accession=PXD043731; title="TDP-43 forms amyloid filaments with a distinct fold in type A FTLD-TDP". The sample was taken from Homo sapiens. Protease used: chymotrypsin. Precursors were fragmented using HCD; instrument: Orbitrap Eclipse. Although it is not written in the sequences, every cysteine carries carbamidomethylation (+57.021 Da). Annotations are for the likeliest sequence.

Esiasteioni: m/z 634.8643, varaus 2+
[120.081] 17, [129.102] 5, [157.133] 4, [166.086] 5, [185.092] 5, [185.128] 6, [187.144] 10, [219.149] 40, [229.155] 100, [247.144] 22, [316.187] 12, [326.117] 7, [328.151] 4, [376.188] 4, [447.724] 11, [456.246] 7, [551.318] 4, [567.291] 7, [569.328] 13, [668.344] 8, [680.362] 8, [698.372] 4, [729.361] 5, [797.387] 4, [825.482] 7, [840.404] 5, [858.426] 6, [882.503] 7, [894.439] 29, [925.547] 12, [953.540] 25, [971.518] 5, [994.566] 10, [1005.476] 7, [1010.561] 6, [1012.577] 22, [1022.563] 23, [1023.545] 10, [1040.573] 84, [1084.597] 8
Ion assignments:
- y2 +PL, 229.16
- y3 +S, 316.19
- y8, 858.43
- y9 +L, 971.52
- y10 +L, 1084.60
- b2 +LA, 185.13
- b7, 825.48
- b8 +G, 882.50
- b9 +A, 953.54
- b10 +S, 1040.57
- b10-18, 1022.56
- b10-17, 1023.55
- a2, 157.13
- a9, 925.55
- a10, 1012.58
- int. SP, 185.09
Matches:
  LALLREEGASPL [0.99]
Mods: none
Precursor mass error: +0.4 ppm
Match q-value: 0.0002
Precursor neutral mass: 1267.714 Da
Residues whose order the peaks leave open: L1-A2, R5-E7, P11-L12
Likely co-fragmented peptide: FVEPETKICF, 2+, precursor 635.31. Ions: y1 166.09, b2 247.14, y2 326.12, b3 376.19, y5 668.34, y6 797.39, y7 894.44